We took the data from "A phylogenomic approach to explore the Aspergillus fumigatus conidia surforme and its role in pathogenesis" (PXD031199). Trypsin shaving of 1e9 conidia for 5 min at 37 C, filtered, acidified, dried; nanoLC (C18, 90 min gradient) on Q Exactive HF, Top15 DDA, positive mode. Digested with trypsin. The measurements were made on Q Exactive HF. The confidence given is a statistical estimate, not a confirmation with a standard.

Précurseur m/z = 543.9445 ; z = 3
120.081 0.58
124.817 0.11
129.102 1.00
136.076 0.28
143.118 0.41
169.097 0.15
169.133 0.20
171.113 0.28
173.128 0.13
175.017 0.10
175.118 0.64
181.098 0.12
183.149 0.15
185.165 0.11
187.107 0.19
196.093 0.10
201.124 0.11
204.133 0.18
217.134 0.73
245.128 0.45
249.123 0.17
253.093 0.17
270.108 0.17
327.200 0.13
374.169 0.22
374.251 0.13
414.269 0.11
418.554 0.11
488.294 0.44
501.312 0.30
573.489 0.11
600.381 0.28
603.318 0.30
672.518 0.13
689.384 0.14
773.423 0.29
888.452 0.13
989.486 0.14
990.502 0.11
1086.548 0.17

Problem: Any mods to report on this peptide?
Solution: Modifications to report: none.

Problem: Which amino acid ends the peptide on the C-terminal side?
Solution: The residue is arginine (R).

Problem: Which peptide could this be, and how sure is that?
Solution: GLPFEPTDGLDNAKR
Confidence: firm

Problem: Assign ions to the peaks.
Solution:
120.081 imm(F)
143.118 a2
171.113 b2
175.118 y1
374.169 PFE internal
374.251 y3
488.294 y4
603.318 y5
773.423 y7
888.452 y8
989.486 y9
1086.548 y10

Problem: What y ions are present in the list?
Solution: y1, y3, y4, y5, y7, y8, y9 and y10.

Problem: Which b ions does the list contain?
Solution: b2.

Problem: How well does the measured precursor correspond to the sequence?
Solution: The m/z should be 543.9459 in theory, so the error is -2.6 ppm.